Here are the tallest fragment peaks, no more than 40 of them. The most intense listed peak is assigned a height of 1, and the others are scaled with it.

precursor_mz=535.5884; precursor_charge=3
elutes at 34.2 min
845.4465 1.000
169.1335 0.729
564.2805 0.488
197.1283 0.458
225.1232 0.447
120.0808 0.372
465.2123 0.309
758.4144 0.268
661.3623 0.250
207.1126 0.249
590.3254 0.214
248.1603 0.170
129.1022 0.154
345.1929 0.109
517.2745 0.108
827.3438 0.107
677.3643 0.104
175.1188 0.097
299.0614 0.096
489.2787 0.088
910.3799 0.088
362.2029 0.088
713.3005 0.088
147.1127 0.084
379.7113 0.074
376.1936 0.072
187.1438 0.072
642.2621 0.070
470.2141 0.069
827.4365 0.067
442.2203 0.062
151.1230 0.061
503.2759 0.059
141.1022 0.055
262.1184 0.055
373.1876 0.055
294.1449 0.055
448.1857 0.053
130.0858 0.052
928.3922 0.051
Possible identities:
#1 FNAHGDANTIVCNTK, 99%
Calculated mass: 1603.7413 Da
Matched intensity: 34%
Cleavages seen: 11 of 14
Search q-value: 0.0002
Source protein: Galectin-1 (Lgals1, P16045)
Location: 50-64
Precursor neutral mass: 1603.743 Da
Annotated peaks:
- y1, 147.1127
- y2, 248.1603
- y3, 362.2029
- y4, 465.2123
- y5, 564.2805
- y6, 677.3643
- b2, 262.1184
- b4, 470.2141
- b6, 642.2621
- b7, 713.3005
- b8, 827.3438
- b9, 928.3922
- y1-H2O, 129.1022
- y1-NH3, 130.0858
- y4-NH3, 448.1857
- b9-H2O, 910.3799
- a4, 442.2203
- imm F, 120.0808

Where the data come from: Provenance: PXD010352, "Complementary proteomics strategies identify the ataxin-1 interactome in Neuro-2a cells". In terms of species, the sample is from Mus musculus. Sample details: strain: Neuro-2a; material: cell lysate pulldown; genotype: GFP-ataxin-1[85Q] expression; treatment: arsenite; dose: 300 uM; time: 1 h arsenite after 24 h transfection; extract: GFP-trap pulldown. The digestion used trypsin. The experiment used Q Exactive as its mass spectrometer.